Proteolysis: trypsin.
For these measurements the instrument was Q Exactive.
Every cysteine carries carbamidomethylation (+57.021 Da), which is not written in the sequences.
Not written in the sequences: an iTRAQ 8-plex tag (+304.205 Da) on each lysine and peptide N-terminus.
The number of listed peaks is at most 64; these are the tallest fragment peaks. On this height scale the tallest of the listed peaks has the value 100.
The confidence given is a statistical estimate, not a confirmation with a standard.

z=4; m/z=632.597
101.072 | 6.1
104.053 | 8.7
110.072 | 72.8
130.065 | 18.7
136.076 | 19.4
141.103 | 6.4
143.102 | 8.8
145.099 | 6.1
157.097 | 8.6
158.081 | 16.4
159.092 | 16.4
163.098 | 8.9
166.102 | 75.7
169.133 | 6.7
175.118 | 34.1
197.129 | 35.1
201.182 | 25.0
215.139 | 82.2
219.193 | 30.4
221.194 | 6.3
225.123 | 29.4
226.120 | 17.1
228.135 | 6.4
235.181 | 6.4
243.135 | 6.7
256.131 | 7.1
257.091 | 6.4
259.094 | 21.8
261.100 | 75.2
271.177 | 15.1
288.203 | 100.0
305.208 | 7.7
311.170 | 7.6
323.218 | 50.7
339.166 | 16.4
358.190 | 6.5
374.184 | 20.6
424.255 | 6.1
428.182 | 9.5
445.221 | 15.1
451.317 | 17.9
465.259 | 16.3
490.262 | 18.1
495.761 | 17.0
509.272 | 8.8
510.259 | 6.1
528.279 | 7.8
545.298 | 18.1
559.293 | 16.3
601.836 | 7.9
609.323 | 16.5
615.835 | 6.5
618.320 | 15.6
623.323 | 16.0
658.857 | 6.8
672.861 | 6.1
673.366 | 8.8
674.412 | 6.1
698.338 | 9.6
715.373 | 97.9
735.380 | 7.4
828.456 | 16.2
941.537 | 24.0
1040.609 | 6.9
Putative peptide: ELGGLGMLSMGHVLIPQSDLR
Posterior probability: 90%
PTMs: only the fixed ones
Theoretical neutral mass: 2526.3605 Da
Intensity explained: 33%
Bond coverage: 8 of 20
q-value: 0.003
Residues the ladder does not order: E1-H12, S18-D19
Peak labels:
101.072 | 6.1 (imm. Q)
104.053 | 8.7 (imm. M)
110.072 | 72.8 (imm. H)
130.065 | 18.7 (n/a)
136.076 | 19.4 (n/a)
141.103 | 6.4 (n/a)
143.102 | 8.8 (n/a)
145.099 | 6.1 (n/a)
157.097 | 8.6 (n/a)
158.081 | 16.4 (n/a)
159.092 | 16.4 (n/a)
163.098 | 8.9 (n/a)
166.102 | 75.7 (n/a)
169.133 | 6.7 (n/a)
175.118 | 34.1 (y1)
197.129 | 35.1 (n/a)
201.182 | 25.0 (n/a)
215.139 | 82.2 (n/a)
219.193 | 30.4 (n/a)
221.194 | 6.3 (n/a)
225.123 | 29.4 (n/a)
226.120 | 17.1 (n/a)
228.135 | 6.4 (internal LGG)
235.181 | 6.4 (n/a)
243.135 | 6.7 (n/a)
256.131 | 7.1 (n/a)
257.091 | 6.4 (n/a)
259.094 | 21.8 (n/a)
261.100 | 75.2 (n/a)
271.177 | 15.1 (y2-17)
288.203 | 100.0 (y2)
305.208 | 7.7 (n/a)
311.170 | 7.6 (n/a)
323.218 | 50.7 (n/a)
339.166 | 16.4 (n/a)
358.190 | 6.5 (y6^2)
374.184 | 20.6 (n/a)
424.255 | 6.1 (n/a)
428.182 | 9.5 (n/a)
445.221 | 15.1 (n/a)
451.317 | 17.9 (n/a)
465.259 | 16.3 (n/a)
490.262 | 18.1 (y4)
495.761 | 17.0 (n/a)
509.272 | 8.8 (n/a)
510.259 | 6.1 (n/a)
528.279 | 7.8 (n/a)
545.298 | 18.1 (n/a)
559.293 | 16.3 (n/a)
601.836 | 7.9 (n/a)
609.323 | 16.5 (n/a)
615.835 | 6.5 (n/a)
618.320 | 15.6 (y5)
623.323 | 16.0 (n/a)
658.857 | 6.8 (n/a)
672.861 | 6.1 (n/a)
673.366 | 8.8 (n/a)
674.412 | 6.1 (n/a)
698.338 | 9.6 (n/a)
715.373 | 97.9 (y6)
735.380 | 7.4 (b12-18^2)
828.456 | 16.2 (y7)
941.537 | 24.0 (y8)
1040.609 | 6.9 (y9)